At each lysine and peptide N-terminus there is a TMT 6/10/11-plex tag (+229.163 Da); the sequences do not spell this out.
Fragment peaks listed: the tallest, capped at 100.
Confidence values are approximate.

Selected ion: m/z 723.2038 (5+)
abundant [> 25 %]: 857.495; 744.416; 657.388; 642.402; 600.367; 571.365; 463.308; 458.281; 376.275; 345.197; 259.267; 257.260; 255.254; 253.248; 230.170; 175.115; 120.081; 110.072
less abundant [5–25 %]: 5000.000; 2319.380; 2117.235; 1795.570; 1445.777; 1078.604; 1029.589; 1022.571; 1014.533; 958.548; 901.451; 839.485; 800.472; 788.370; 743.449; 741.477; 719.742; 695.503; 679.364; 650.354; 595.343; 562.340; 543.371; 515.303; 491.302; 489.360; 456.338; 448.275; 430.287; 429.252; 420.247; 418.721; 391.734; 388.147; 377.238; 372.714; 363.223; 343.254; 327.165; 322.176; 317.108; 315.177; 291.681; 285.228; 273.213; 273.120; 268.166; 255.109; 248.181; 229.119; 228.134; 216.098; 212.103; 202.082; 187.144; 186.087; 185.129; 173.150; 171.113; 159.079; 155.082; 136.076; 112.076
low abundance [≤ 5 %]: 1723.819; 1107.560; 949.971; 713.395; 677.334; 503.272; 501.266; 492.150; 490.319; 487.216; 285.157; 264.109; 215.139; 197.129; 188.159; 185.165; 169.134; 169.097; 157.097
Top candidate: DLIATGGIDSNAVIFDRPSGQILATLSGHSK, probability 99%
PTMs: only the fixed ones; Molecular formula: C153[13C]8H265N41[15N]2O50; Calculated monoisotopic mass: 3610.9725 Da; Error: +2.8 ppm; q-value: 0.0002; Protein: Pre-mRNA-processing factor 19 (KIW84_063428, A0A9D4W9T5); Protein positions: 237-267; Observed mass: 3610.983 Da
Peak labels:
110.072	imm H
120.081	imm F
171.113	int GI
185.129	int IA
186.087	int NA
187.144	int TL-CO
197.129	int TL-H2O
202.082	int SN
215.139	int TL
216.098	int TGG
228.134	int GGI
229.119	int ID
230.170	whole tag
255.109	int SNA-H2O
273.120	int SNA
285.157	int NAV
291.681	y3-H2O^2
317.108	int DSN
345.197	b1
372.714	y5^2
376.275	y1
388.147	int DSNA
420.247	y6-H2O^2
429.252	y6^2
430.287	a2
458.281	b2
463.308	y2
515.303	y8^2
543.371	a3
571.365	b3
600.367	y3
642.402	b4
657.388	y4
743.449	b5
744.416	y5
800.472	b6
839.485	b7-H2O
857.495	b7
958.548	y7
1029.589	y8
1078.604	y18^2

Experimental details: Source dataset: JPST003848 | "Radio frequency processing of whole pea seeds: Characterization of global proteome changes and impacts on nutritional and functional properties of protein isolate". Organism of origin: Lathyrus oleraceus subsp. oleraceus. Conditions of this sample: material: seed protein isolate. Enzymatic digestion was performed using trypsin. The mass spectrometer was Q Exactive.